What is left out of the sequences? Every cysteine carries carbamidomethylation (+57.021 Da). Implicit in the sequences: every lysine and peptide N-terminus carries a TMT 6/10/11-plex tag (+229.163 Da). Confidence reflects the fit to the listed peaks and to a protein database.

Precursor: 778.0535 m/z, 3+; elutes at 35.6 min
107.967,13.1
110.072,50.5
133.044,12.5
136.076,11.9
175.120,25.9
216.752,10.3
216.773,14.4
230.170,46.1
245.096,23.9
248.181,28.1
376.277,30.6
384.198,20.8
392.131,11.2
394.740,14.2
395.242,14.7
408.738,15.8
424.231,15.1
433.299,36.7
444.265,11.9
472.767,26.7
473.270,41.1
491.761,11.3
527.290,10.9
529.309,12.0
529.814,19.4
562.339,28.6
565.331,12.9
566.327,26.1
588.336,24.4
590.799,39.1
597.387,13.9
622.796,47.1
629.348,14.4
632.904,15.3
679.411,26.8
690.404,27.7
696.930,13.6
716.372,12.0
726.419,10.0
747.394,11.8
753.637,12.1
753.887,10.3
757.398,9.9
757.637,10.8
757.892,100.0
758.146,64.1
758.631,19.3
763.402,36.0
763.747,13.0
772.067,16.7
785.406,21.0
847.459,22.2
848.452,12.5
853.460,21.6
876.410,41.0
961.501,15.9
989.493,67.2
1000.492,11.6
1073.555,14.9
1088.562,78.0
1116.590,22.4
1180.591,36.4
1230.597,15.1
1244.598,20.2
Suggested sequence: VDGQSCLVPM(ox)M(ox)YQEGK, 99%
Formula: C93[13C]8H164N22[15N]2O32S3
Calculated mass: 2331.1315 Da
Bond coverage: 12 of 15
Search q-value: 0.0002
Measured neutral mass: 2331.139 Da
Order not fixed by the main ion series: V1-D2, G3-Q4, P9-M10
Identified fragments:
107.967,13.1 unknown
110.072,50.5 unknown
133.044,12.5 C(cam) immonium
136.076,11.9 Y immonium
175.120,25.9 unknown
216.752,10.3 unknown
216.773,14.4 unknown
230.170,46.1 whole tag
245.096,23.9 unknown
248.181,28.1 unknown
376.277,30.6 y1
384.198,20.8 unknown
392.131,11.2 int. PM(ox)M(ox)
394.740,14.2 unknown
395.242,14.7 unknown
408.738,15.8 unknown
424.231,15.1 unknown
433.299,36.7 y2
444.265,11.9 b2
472.767,26.7 unknown
473.270,41.1 unknown
491.761,11.3 unknown
527.290,10.9 unknown
529.309,12.0 unknown
529.814,19.4 unknown
562.339,28.6 y3
565.331,12.9 unknown
566.327,26.1 unknown
588.336,24.4 unknown
590.799,39.1 y8-CH4SO^2+
597.387,13.9 unknown
622.796,47.1 y8^2+
629.348,14.4 b4
632.904,15.3 unknown
679.411,26.8 unknown
690.404,27.7 y4
696.930,13.6 unknown
716.372,12.0 b5
726.419,10.0 unknown
747.394,11.8 unknown
753.637,12.1 unknown
753.887,10.3 unknown
757.398,9.9 unknown
757.637,10.8 unknown
757.892,100.0 unknown
758.146,64.1 unknown
758.631,19.3 unknown
763.402,36.0 unknown
763.747,13.0 unknown
772.067,16.7 unknown
785.406,21.0 unknown
847.459,22.2 unknown
848.452,12.5 unknown
853.460,21.6 y5
876.410,41.0 b6
961.501,15.9 a7
989.493,67.2 b7
1000.492,11.6 y6
1073.555,14.9 unknown
1088.562,78.0 b8
1116.590,22.4 unknown
1180.591,36.4 y8-CH4SO
1230.597,15.1 unknown
1244.598,20.2 y8

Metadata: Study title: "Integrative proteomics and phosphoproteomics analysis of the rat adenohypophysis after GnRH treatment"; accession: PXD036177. The sample under study is from Rattus norvegicus. Recorded for this sample: material: adenohypophysis; multiplexed conditions: negative control and GnRH (gonadorelin) treated. The protease used was trypsin. Spectra from Q Exactive HF, fragmentation method HCD.